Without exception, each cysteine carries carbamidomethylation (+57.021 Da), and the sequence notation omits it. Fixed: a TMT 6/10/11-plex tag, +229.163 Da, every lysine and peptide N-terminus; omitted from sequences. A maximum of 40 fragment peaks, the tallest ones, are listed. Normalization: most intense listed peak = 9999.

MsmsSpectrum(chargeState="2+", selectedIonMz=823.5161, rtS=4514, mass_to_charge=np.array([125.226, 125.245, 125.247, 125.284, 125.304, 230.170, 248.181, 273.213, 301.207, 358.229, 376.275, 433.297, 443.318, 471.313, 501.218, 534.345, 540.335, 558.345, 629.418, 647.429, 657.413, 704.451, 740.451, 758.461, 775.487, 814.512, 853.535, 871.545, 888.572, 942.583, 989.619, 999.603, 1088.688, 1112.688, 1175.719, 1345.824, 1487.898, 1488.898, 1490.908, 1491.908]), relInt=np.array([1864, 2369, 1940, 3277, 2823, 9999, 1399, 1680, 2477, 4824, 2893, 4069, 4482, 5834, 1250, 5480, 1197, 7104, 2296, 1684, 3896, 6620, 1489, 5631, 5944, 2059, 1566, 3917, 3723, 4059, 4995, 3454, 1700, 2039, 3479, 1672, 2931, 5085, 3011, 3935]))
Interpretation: AGISVTLAGLTGK - secure
Modifications: only the fixed ones; Elemental formula: C68[13C]8H134N16[15N]2O21; Calculated monoisotopic mass: 1645.0180 Da; Precursor mass error: -0.2 ppm; Explained intensity: 79%; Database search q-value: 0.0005; Protein match: protein deglycase (park7, A0ABZ3NPX0); Protein positions: 29-41; Precursor neutral mass: 1645.018 Da; Order not shown by the fragments: none
Annotation:
230.17  cleaved tag
273.21  a1
301.21  b1
358.23  b2
376.28  y1
433.30  y2
443.32  a3
471.31  b3
534.35  y3
540.34  b4-H2O
558.35  b4
629.42  y4-H2O
647.43  y4
657.41  b5
704.45  y5
740.45  b6-H2O
758.46  b6
775.49  y6
814.51  prec-H2O^2
853.54  b7-H2O
871.55  b7
888.57  y7
942.58  b8
989.62  y8
999.60  b9
1088.69  y9
1112.69  b10
1175.72  y10
1345.82  y12

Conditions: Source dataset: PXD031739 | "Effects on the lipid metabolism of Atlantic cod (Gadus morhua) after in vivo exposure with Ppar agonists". Organism(s): Gadus morhua. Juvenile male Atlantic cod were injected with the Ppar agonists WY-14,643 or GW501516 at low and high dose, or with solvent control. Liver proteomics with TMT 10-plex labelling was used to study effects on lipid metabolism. Conditions of this sample: material: liver. Proteolysis: trypsin. Setup: Q Exactive, HCD.